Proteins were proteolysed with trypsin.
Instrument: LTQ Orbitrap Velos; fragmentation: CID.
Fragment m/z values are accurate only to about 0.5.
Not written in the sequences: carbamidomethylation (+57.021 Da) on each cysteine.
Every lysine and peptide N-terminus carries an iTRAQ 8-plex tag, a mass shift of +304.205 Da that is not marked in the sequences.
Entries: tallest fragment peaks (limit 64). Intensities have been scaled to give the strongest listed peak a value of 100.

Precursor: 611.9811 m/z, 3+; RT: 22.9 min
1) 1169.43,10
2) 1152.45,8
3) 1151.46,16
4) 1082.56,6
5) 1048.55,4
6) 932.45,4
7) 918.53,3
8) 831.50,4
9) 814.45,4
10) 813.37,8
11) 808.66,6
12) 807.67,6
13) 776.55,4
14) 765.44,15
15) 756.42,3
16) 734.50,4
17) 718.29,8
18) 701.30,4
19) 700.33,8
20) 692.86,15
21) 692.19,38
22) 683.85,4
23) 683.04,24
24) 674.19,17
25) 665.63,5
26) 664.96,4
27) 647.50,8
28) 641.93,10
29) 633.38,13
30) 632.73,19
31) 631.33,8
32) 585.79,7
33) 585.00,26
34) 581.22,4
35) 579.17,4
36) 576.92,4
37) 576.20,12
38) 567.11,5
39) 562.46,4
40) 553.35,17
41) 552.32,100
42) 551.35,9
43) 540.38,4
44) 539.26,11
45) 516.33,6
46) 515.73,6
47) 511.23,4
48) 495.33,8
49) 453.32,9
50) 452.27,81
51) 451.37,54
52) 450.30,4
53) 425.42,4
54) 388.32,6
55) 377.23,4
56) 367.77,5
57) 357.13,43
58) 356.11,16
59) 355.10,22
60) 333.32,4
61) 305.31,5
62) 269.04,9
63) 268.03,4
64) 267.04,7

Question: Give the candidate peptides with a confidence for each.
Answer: M[+15.9949]PSESDDSLTK
Confidence in the match: 0.99

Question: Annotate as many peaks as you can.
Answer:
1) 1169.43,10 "b8"
2) 1152.45,8 "b8-H2O+i"
3) 1151.46,16 "b8-H2O"
4) 1082.56,6 "b7"
5) 1048.55,4 "?"
6) 932.45,4 "?"
7) 918.53,3 "?"
8) 831.50,4 "?"
9) 814.45,4 "?"
10) 813.37,8 "?"
11) 808.66,6 "?"
12) 807.67,6 "?"
13) 776.55,4 "?"
14) 765.44,15 "b4"
15) 756.42,3 "?"
16) 734.50,4 "y4-H2O"
17) 718.29,8 "?"
18) 701.30,4 "?"
19) 700.33,8 "?"
20) 692.86,15 "?"
21) 692.19,38 "y10²⁺ or b10²⁺"
22) 683.85,4 "?"
23) 683.04,24 "y10-H2O²⁺"
24) 674.19,17 "?"
25) 665.63,5 "y3"
26) 664.96,4 "?"
27) 647.50,8 "y3-H2O"
28) 641.93,10 "b9²⁺"
29) 633.38,13 "?"
30) 632.73,19 "b9-H2O²⁺"
31) 631.33,8 "?"
32) 585.79,7 "?"
33) 585.00,26 "?"
34) 581.22,4 "?"
35) 579.17,4 "?"
36) 576.92,4 "?"
37) 576.20,12 "b8-H2O²⁺"
38) 567.11,5 "?"
39) 562.46,4 "?"
40) 553.35,17 "y2+i"
41) 552.32,100 "y2"
42) 551.35,9 "?"
43) 540.38,4 "?"
44) 539.26,11 "?"
45) 516.33,6 "?"
46) 515.73,6 "?"
47) 511.23,4 "?"
48) 495.33,8 "?"
49) 453.32,9 "b1+i"
50) 452.27,81 "b1"
51) 451.37,54 "y1"
52) 450.30,4 "?"
53) 425.42,4 "?"
54) 388.32,6 "?"
55) 377.23,4 "?"
56) 367.77,5 "?"
57) 357.13,43 "?"
58) 356.11,16 "?"
59) 355.10,22 "?"
60) 333.32,4 "?"
61) 305.31,5 "?"
62) 269.04,9 "?"
63) 268.03,4 "?"
64) 267.04,7 "?"

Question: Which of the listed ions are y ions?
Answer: y1, y2 and y3.

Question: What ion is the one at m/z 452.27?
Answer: What appears at m/z 452.27 is b1, namely the first residue (M), charge 1+.

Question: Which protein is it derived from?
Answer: Ral GTPase-activating protein subunit alpha-1 (Ralgapa1, O55007, Rattus norvegicus), residues 1885 to 1895.

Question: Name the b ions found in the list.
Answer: b1, b4, b7, b8 and b9.